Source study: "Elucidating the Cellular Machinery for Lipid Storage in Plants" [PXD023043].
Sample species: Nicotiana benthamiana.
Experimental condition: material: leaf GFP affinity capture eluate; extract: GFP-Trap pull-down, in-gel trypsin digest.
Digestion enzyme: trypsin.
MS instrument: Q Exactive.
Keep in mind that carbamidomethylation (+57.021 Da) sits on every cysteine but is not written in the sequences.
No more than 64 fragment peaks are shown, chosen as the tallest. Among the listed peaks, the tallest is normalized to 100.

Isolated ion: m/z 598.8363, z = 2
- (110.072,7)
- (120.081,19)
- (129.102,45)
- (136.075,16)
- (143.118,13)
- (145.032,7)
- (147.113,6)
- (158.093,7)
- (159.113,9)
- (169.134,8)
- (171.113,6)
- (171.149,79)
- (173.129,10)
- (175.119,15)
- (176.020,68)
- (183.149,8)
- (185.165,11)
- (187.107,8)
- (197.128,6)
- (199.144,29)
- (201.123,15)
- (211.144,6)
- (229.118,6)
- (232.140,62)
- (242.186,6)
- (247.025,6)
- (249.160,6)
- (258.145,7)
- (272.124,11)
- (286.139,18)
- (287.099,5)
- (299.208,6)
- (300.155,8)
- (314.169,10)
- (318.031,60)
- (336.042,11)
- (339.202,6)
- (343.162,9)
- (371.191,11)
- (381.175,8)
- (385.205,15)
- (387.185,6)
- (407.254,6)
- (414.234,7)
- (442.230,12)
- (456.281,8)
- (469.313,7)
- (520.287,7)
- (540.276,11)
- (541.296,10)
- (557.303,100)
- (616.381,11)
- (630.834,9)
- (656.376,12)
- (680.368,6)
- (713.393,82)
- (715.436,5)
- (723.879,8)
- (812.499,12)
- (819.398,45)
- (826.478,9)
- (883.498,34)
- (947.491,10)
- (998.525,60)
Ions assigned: {"175.119": "y(1) +R", "232.140": "y(2) +G", "557.303": "y(5) +PID", "656.376": "y(6) +V", "713.393": "y(7) +G", "826.478": "y(8) +L", "883.498": "y(9) +G", "998.525": "y(10) +D", "199.144": "b(2) +VV", "314.169": "b(3) +D", "371.191": "b(4) +G", "541.296": "b(6) +LG", "158.093": "y(1)-NH3", "540.276": "y(5)-NH3", "171.149": "a(2)", "143.118": "int(GL-CO)", "169.134": "int(VP-CO)", "171.113": "int(GL)", "183.149": "int(PI-CO)", "197.128": "int(VP)", "201.123": "int(ID-CO)", "211.144": "int(PI)", "229.118": "int(ID)", "272.124": "int(VDG)", "286.139": "int(DGL)", "343.162": "int(DGLG)", "385.205": "int(VDGL)"}
Peptide call: VVDGLGVPIDGR
Estimated probability: 99%
Mass error: +1.6 ppm
Intensity explained: 57%
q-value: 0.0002